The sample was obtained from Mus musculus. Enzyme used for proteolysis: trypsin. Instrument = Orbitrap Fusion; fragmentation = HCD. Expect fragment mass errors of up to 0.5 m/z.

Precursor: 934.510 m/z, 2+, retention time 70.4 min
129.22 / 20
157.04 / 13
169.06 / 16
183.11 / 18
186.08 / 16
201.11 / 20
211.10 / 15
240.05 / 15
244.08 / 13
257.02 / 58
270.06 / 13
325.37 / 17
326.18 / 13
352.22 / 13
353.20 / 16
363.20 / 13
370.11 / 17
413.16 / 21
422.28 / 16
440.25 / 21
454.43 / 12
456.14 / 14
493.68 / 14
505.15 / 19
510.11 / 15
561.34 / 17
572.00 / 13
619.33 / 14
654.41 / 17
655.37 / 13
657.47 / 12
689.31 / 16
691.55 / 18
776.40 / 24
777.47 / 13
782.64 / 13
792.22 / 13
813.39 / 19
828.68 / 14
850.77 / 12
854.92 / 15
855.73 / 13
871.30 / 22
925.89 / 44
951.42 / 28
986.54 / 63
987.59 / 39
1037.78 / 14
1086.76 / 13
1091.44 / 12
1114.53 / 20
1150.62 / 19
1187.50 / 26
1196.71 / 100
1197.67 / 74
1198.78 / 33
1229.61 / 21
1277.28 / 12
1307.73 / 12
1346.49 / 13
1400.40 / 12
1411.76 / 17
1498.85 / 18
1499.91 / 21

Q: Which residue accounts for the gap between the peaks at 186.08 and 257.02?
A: Gap 70.94: alanine (A), residue mass 71.04.

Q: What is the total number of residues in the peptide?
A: 19 amino acid residues.

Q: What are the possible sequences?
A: QGAISSQPLPLSALGATEK
Match probability: 0.99
Other contenders: none in contention

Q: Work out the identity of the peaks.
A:
mz,ion
169.06,b2-NH3
186.08,b2
240.05,b3-NH3
257.02,b3
352.22,b4-H2O
353.20,b4-NH3
370.11,b4
440.25,b5-NH3
493.68,y10 2+
505.15,y5
689.31,y7
776.40,y8
777.47,y8 isotope
925.89,parent-H2O 2+
986.54,y10
987.59,y10 isotope
1196.71,y12
1197.67,y12 isotope
1307.73,y13-NH3
1411.76,y14
1498.85,y15
1499.91,y15 isotope

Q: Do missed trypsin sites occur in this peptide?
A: There are none.